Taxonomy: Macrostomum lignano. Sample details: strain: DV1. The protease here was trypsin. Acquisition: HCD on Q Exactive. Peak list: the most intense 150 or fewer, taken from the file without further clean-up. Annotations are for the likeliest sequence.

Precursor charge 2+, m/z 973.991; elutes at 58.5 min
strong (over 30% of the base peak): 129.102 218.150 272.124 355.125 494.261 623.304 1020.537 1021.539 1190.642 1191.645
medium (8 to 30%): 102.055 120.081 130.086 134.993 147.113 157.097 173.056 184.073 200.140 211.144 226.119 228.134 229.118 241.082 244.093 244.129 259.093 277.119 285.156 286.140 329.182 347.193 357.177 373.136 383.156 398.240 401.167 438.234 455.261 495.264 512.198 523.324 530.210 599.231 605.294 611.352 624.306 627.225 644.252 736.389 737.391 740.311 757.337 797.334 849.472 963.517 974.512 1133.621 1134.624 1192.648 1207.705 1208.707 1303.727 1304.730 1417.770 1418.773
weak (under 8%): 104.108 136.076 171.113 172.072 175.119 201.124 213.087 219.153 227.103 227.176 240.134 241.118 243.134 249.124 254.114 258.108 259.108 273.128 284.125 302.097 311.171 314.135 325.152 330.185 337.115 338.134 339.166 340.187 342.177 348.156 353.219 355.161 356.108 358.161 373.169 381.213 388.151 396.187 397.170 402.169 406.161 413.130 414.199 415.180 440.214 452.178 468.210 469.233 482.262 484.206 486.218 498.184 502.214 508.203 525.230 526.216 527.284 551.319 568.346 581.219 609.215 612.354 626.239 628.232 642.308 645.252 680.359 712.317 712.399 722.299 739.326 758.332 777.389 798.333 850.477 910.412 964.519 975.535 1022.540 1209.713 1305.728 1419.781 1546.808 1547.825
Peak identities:
| m/z | ion |
|---|---|
| 102.055 | imm(E) |
| 120.081 | imm(F) |
| 129.102 | y1-H2O |
| 130.086 | y1-NH3 |
| 147.113 | y1 |
| 157.097 | internal GV |
| 171.113 | internal LG |
| 172.072 | internal GN |
| 173.056 | b2 |
| 200.140 | y2-H2O |
| 201.124 | y2-NH3 |
| 218.150 | y2 |
| 219.153 | y2 isotope |
| 227.176 | internal LI |
| 228.134 | internal NL |
| 229.118 | internal VE |
| 241.082 | internal EE-H2O |
| 243.134 | internal IE |
| 244.093 | internal EN |
| 244.129 | a3 |
| 249.124 | internal EF-CO |
| 254.114 | b3-H2O |
| 259.093 | internal EE |
| 259.108 | internal EF-H2O |
| 272.124 | b3 |
| 273.128 | b3 isotope |
| 277.119 | internal EF |
| 285.156 | internal NLG |
| 286.140 | internal GVE |
| 329.182 | y3-H2O |
| 330.185 | y3-H2O isotope |
| 339.166 | internal ENL-H2O |
| 342.177 | internal GLGN |
| 347.193 | y3 |
| 348.156 | internal FEA |
| 355.125 | internal EEN-H2O |
| 357.177 | internal ENL |
| 358.161 | internal VEE |
| 373.136 | internal EEN |
| 373.169 | a4 |
| 383.156 | b4-H2O |
| 388.151 | internal EFE-H2O |
| 398.240 | internal NLGL |
| 401.167 | b4 |
| 402.169 | b4 isotope |
| 406.161 | internal EFE |
| 414.199 | internal ENLG |
| 415.180 | internal GVEE |
| 486.218 | internal EENL |
| 494.261 | y4 |
| 495.264 | y4 isotope |
| 502.214 | a5 |
| 512.198 | b5-H2O |
| 530.210 | b5 |
| 605.294 | y5-H2O |
| 623.304 | y5 |
| 624.306 | y5 isotope |
| 626.239 | b6-H2O |
| 627.225 | b6-NH3 |
| 628.232 | b6-NH3 isotope |
| 644.252 | b6 |
| 645.252 | b6 isotope |
| 736.389 | y6 |
| 737.391 | y6 isotope |
| 739.326 | b7-H2O |
| 740.311 | b7-NH3 |
| 757.337 | b7 |
| 797.334 | b8-NH3 |
| 798.333 | b8-NH3 isotope |
| 849.472 | y7 |
| 850.477 | y7 isotope |
| 910.412 | b9-NH3 |
| 963.517 | y8 |
| 964.519 | y8 isotope |
| 1020.537 | y9 |
| 1021.539 | y9 isotope |
| 1022.540 | y9 2nd isotope |
| 1133.621 | y10 |
| 1134.624 | y10 isotope |
| 1190.642 | y11 |
| 1191.645 | y11 isotope |
| 1192.648 | y11 2nd isotope |
| 1303.727 | y12 |
| 1304.730 | y12 isotope |
| 1305.728 | y12 2nd isotope |
| 1417.770 | y13 |
| 1418.773 | y13 isotope |
| 1419.781 | y13 2nd isotope |
| 1546.808 | y14 |
Best hit: DGVEENLGLGNLIEFEAK
P(correct): 99%
PTMs: none; Chemical formula: C85H135N21O31; Calculated mass: 1945.9633 Da; Share of listed intensity explained: 79%; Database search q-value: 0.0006; Residues whose order the peaks leave open: D1-G2